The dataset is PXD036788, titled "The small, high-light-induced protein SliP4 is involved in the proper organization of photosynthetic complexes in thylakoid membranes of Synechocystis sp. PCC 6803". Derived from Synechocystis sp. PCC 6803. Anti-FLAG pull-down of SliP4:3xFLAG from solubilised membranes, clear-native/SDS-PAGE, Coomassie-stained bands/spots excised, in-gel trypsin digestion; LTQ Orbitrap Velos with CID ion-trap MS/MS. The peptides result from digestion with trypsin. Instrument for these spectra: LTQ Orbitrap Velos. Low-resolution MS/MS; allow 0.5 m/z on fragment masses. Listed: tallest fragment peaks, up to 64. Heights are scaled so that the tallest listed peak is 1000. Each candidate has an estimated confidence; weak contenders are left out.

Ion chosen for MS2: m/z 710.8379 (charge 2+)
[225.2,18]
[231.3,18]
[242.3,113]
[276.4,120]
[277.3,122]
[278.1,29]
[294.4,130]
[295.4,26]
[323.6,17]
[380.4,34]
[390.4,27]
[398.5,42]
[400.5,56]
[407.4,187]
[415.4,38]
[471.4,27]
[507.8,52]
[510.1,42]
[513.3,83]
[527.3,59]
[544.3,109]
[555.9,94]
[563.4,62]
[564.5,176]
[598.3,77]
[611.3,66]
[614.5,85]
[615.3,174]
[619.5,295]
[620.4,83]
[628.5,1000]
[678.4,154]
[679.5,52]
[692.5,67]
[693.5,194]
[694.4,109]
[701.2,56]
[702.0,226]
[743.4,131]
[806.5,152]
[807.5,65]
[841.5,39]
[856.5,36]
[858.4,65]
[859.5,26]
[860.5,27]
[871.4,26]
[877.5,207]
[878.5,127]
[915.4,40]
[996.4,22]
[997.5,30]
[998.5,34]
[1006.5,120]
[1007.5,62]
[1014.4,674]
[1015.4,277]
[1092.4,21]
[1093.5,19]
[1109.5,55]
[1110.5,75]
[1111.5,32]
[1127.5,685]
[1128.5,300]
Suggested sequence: GNDQEAKDGVLQF (99%)
Mods: none
Matched intensity: 71%
Bond coverage: 9 of 12
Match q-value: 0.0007
Taxon: Synechocystis sp.
Identified fragments:
| m/z | ion |
|---|---|
| 407.4 | y3 |
| 527.3 | b5-NH3 |
| 544.3 | b5 |
| 563.4 | y5 |
| 564.5 | b11²⁺ |
| 598.3 | b6-NH3 |
| 615.3 | b6 |
| 628.5 | b12²⁺ |
| 678.4 | y6 |
| 679.5 | y6 13C |
| 702.0 | parent-H2O²⁺ |
| 743.4 | b7 |
| 806.5 | y7 |
| 807.5 | y7 13C |
| 858.4 | b8 |
| 860.5 | y8-NH3 |
| 877.5 | y8 |
| 878.5 | y8 13C |
| 915.4 | b9 |
| 996.4 | b10-H2O |
| 997.5 | b10-NH3 |
| 1006.5 | y9 |
| 1007.5 | y9 13C |
| 1014.4 | b10 |
| 1015.4 | b10 13C |
| 1109.5 | b11-H2O |
| 1110.5 | b11-NH3 |
| 1111.5 | b11-NH3 13C |
| 1127.5 | b11 |
| 1128.5 | b11 13C |